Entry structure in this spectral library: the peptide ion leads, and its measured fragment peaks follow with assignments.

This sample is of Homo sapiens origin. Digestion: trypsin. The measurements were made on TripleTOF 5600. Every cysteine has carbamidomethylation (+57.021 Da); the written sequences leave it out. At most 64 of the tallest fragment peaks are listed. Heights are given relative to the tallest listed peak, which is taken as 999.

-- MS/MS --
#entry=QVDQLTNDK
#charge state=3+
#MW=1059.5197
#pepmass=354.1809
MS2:
- 84.045 101 <immonium Q-NH3>
- 84.081 59 <immonium K-NH3>
- 86.098 232 <immonium L/I>
- 102.055 52
- 129.103 73 <y(1)-H2O>
- 133.062 41
- 143.122 38
- 147.114 45 <y(1)>
- 175.122 38
- 182.131 45
- 183.115 188
- 200.138 56 <a(2)>
- 211.109 88 <b(2)-NH3>
- 226.077 38
- 226.119 41
- 228.138 67 <b(2)>
- 244.089 112
- 261.143 45
- 262.142 227 <y(2)>
- 270.147 66
- 312.161 45
- 325.145 57 <b(3)-H2O>
- 325.161 49
- 326.126 46
- 326.146 92
- 331.129 41 <internal TND>
- 336.495 39
- 342.177 303
- 343.165 160 <b(3)>
- 348.185 79 <prec-H2O 3+>
- 359.156 105 <y(3)-NH3>
- 360.190 163
- 371.156 48
- 376.184 279 <y(3)>
- 391.194 148
- 408.197 38 <y(7)-H2O 2+>
- 426.199 41
- 453.204 168 <b(4)-H2O>
- 453.225 154
- 454.188 74 <b(4)-NH3>
- 459.222 48 <y(4)-H2O>
- 471.205 129
- 471.226 293 <b(4)>
- 477.231 999 <y(4)>
- 477.266 60
- 478.225 38
- 478.248 81
- 487.216 45
- 500.267 48
- 520.277 76
- 520.304 41
- 537.293 69
- 549.266 38
- 572.311 101 <y(5)-H2O>
- 576.209 42
- 576.227 77
- 576.248 38
- 584.302 66 <b(5)>
- 590.313 67 <y(5)>
- 590.328 39
- 683.352 45
How sure: 99%

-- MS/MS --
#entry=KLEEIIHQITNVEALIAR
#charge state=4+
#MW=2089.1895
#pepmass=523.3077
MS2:
- 86.096 171 <immonium L/I>
- 102.056 279 <immonium E>
- 129.103 48
- 157.136 59 <internal AL-CO>
- 175.120 94 <y(1)>
- 185.131 50 <internal AL>
- 199.175 83
- 227.163 51
- 229.130 96 <y(2)-NH3>
- 246.159 229 <y(2)>
- 266.130 84
- 298.220 107
- 343.210 59
- 354.174 50
- 359.231 204
- 359.250 373
- 372.173 142
- 432.261 71 <b(7) 2+>
- 472.317 365 <y(4)>
- 472.336 258
- 472.356 84
- 482.287 98
- 485.263 59 <y(9)-NH3 2+>
- 496.271 94
- 496.301 142
- 543.341 145
- 543.368 999 <y(5)>
- 544.381 72
- 552.828 189 <b(9) 2+>
- 594.323 98
- 594.358 261
- 603.349 94 <b(10) 2+>
- 603.872 71
- 638.366 71
- 646.367 59
- 651.373 255 <b(11)-H2O 2+>
- 654.406 204 <y(6)-H2O>
- 660.365 262 <b(11) 2+>
- 660.385 442
- 670.883 71
- 672.382 124
- 672.422 335
- 673.407 63
- 687.407 71
- 689.369 83
- 695.923 118
- 707.410 62
- 709.905 298 <b(12) 2+>
- 709.932 131
- 726.452 71 <b(6)>
- 732.382 59
- 772.486 50
- 774.440 59 <b(13) 2+>
- 774.909 59
- 775.473 47
- 809.949 96 <b(14) 2+>
- 835.527 59
- 863.502 344 <b(7)>
- 863.534 71
- 991.556 106 <b(8)>
- 1060.585 86
- 1078.594 59
- 1104.627 86 <b(9)>
- 1192.629 47
How sure: 99%